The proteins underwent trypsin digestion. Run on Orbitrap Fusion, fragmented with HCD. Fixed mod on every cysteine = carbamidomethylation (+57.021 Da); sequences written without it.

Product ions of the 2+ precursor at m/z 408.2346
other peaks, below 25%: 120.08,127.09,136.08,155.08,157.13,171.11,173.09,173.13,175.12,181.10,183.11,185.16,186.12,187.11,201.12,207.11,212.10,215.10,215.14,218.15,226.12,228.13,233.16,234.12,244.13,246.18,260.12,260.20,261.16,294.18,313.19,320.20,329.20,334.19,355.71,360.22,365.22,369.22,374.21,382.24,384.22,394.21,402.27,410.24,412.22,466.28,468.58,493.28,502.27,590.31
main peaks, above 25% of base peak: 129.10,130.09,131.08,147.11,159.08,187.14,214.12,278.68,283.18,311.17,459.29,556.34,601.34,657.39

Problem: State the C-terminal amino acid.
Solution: Lysine (K).

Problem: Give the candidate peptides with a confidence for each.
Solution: SATPGGVVK
Estimated confidence: confident, 98%

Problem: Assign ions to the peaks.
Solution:
* 127.09 = int. PG-CO
* 129.10 = y1-H2O+
* 130.09 = y1-NH3+
* 131.08 = a2+
* 147.11 = y1+
* 155.08 = int. PG
* 159.08 = b2+
* 173.09 = int. AT
* 212.10 = int. PGG
* 214.12 = int. GGV
* 246.18 = y2+
* 260.12 = b3+
* 278.68 = y6++
* 311.17 = int. PGGV
* 313.19 = int. GGVV
* 320.20 = y7-H2O++
* 329.20 = y7++
* 355.71 = y8-H2O++
* 402.27 = y4+
* 410.24 = int. PGGVV
* 459.29 = y5+
* 556.34 = y6+
* 657.39 = y7+

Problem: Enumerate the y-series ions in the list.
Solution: y1, y2, y4, y5, y6 and y7.

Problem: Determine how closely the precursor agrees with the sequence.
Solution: Theoretical m/z 408.2347; mass error -0.3 ppm.

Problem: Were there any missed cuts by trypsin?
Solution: None were missed.

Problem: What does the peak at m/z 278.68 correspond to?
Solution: That peak, m/z 278.68, is y6++: the last 6 residues (PGGVVK), charge 2+.